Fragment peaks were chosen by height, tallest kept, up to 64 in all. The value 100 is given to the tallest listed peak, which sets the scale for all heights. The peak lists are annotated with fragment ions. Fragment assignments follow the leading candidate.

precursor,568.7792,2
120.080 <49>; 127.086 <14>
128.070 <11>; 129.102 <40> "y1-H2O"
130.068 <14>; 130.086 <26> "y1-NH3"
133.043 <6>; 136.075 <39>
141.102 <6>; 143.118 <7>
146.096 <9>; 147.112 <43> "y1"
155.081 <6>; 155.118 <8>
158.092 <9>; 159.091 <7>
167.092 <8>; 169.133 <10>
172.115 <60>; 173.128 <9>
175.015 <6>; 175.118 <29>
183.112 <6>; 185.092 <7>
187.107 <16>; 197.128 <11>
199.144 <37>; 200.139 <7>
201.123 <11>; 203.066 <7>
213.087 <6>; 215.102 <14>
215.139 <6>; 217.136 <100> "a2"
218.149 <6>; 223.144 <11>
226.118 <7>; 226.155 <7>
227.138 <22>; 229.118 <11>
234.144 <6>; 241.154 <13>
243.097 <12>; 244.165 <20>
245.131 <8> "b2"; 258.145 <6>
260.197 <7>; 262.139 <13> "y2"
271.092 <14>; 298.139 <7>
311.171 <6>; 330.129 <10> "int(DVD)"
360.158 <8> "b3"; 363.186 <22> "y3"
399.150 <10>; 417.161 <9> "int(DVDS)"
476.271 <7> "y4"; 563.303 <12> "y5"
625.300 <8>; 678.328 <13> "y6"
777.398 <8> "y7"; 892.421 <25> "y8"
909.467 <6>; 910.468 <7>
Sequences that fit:
* MIDVDSLTDK [secure, 99%]
PTMs: none | Chemical formula: C47H81N11O19S | Calculated mass: 1135.5431 Da | Mass error: +0.7 ppm | Intensity explained: 36% | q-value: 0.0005 | From protein: Xaa-Pro aminopeptidase 1 (XPNPEP1, Q9NQW7) | Residues: 571-580 | Organism: Homo sapiens | Stretches of unproven order: M1-I2

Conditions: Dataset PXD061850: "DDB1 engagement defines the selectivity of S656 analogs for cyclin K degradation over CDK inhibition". The specimen is from Homo sapiens. Proteins were proteolysed with trypsin. Instrument used: Q Exactive HF. Fragmentation used: HCD.